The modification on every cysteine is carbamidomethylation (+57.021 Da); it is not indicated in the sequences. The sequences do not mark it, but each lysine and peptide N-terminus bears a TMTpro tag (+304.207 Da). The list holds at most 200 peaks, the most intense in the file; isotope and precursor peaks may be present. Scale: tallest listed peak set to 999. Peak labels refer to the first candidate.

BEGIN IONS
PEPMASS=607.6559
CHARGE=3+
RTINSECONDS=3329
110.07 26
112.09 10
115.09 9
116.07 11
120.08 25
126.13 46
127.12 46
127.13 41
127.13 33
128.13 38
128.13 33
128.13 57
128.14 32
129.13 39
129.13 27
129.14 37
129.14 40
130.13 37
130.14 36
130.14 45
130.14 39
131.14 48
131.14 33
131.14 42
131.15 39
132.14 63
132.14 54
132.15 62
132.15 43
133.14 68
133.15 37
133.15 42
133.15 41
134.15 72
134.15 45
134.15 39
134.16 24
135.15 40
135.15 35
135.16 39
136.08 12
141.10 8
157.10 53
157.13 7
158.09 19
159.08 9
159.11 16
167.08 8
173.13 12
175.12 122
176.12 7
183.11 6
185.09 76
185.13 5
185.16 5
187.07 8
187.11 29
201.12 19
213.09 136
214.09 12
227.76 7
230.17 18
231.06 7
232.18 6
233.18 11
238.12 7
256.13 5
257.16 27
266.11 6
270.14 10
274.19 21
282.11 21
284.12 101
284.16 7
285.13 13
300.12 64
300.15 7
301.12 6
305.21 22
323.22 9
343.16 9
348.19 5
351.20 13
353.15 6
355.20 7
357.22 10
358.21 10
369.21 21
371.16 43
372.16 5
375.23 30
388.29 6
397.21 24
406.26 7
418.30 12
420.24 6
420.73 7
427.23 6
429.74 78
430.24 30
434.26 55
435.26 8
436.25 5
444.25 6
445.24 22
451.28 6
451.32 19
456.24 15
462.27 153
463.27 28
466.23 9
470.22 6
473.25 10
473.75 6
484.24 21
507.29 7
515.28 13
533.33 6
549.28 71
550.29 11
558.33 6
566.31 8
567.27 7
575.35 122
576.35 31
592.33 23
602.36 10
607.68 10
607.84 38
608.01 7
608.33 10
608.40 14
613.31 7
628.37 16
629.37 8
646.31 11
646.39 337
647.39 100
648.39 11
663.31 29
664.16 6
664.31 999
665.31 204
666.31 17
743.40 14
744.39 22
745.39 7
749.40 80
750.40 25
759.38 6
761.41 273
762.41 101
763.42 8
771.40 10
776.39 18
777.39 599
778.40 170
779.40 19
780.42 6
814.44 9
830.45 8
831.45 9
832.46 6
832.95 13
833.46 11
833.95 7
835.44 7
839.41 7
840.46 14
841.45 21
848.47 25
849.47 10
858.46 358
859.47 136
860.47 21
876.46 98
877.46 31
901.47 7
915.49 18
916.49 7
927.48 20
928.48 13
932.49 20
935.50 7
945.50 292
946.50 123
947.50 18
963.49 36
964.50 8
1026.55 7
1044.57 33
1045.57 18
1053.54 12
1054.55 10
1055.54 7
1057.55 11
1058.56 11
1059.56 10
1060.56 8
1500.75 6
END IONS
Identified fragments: 175.12 [y1 +R], 274.19 [y2 +V], 375.23 [y3 +T], 462.27 [y4 +S], 575.35 [y5 +L], 646.39 [y6 +A], 761.41 [y7 +D], 858.46 [y8 +P], 429.74 [y8 2+], 945.50 [y9 +S], 473.25 [y9 2+], 1044.57 [y10 +V], 434.26 [b1 +E], 549.28 [b2 +D], 664.31 [b3 +D], 777.39 [b4 +L], 876.46 [b5 +V], 963.49 [b6 +S], 158.09 [y1-NH3], 257.16 [y2-NH3], 357.22 [y3-H2O], 358.21 [y3-NH3], 444.25 [y4-H2O], 445.24 [y4-NH3], 558.33 [y5-NH3], 628.37 [y6-H2O], 743.40 [y7-H2O], 744.39 [y7-NH3], 840.46 [y8-H2O], 841.45 [y8-NH3], 420.73 [y8-H2O 2+], 927.48 [y9-H2O], 1026.55 [y10-H2O], 759.38 [b4-H2O], 406.26 [a1], 749.40 [a4], 848.47 [a5], 935.50 [a6], 157.10 [internal SP-CO], 157.13 [internal AL-CO], 159.08 [internal DA-CO], 159.11 [internal VS-CO], 167.08 [internal SP-H2O], 173.13 [internal LS-CO], 183.11 [internal LS-H2O], 185.09 [internal SP], 185.13 [internal AL], 187.07 [internal DA], 187.11 [internal VS], 201.12 [internal LS], 213.09 [internal PD], 231.06 [internal DD], 282.11 [internal SPD-H2O], 284.12 [internal PDA], 284.16 [internal VSP], 300.12 [internal SPD], 300.15 [internal DAL], 371.16 [internal SPDA], 397.21 [internal PDAL], 484.24 [internal PDALS], 112.09 [imm R-NH3], 305.21 [intact tag], 126.13 [reporter ion], 127.12 [reporter ion], 127.13 [reporter ion], 127.13 [reporter ion], 128.13 [reporter ion], 128.13 [reporter ion], 128.13 [reporter ion], 128.14 [reporter ion], 129.13 [reporter ion], 129.13 [reporter ion], 129.14 [reporter ion], 129.14 [reporter ion], 130.13 [reporter ion], 130.14 [reporter ion], 130.14 [reporter ion], 130.14 [reporter ion], 131.14 [reporter ion], 131.14 [reporter ion], 131.14 [reporter ion], 131.15 [reporter ion], 132.14 [reporter ion], 132.14 [reporter ion], 132.15 [reporter ion], 132.15 [reporter ion], 133.14 [reporter ion], 133.15 [reporter ion], 133.15 [reporter ion], 133.15 [reporter ion], 134.15 [reporter ion], 134.15 [reporter ion], 134.15 [reporter ion], 134.16 [reporter ion], 135.15 [reporter ion], 135.15 [reporter ion], 135.16 [reporter ion], 176.12 [y1 13C], 214.09 [internal PD 13C], 285.13 [internal PDA 13C], 301.12 [internal SPD 13C], 372.16 [internal SPDA 13C], 430.24 [y8 2+ 13C], 435.26 [b1 13C], 463.27 [y4 13C], 473.75 [y9 2+ 13C], 550.29 [b2 13C], 576.35 [y5 13C], 647.39 [y6 13C], 648.39 [y6 13C2], 665.31 [b3 13C], 666.31 [b3 13C2], 745.39 [y7-NH3 13C], 750.40 [a4 13C], 762.41 [y7 13C], 763.42 [y7 13C2], 778.40 [b4 13C], 779.40 [b4 13C2], 849.47 [a5 13C], 859.47 [y8 13C], 860.47 [y8 13C2], 877.46 [b5 13C], 946.50 [y9 13C], 947.50 [y9 13C2], 964.50 [b6 13C], 1045.57 [y10 13C]
Hits:
1) EDDLVSPDALSTVR [0.99]
PTMs: only the fixed ones
Elemental formula: C71[13C]7H130N18[15N]2O29
Calculated mass: 1819.9488 Da
Matched intensity: 90%
Bonds covered: 13 of 13
Stretches of unproven order: none

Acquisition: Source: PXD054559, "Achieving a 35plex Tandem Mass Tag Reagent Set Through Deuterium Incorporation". Sample species: Homo sapiens. Experimental condition: material: cells. The sample was digested using trypsin. Fragmentation mode: HCD.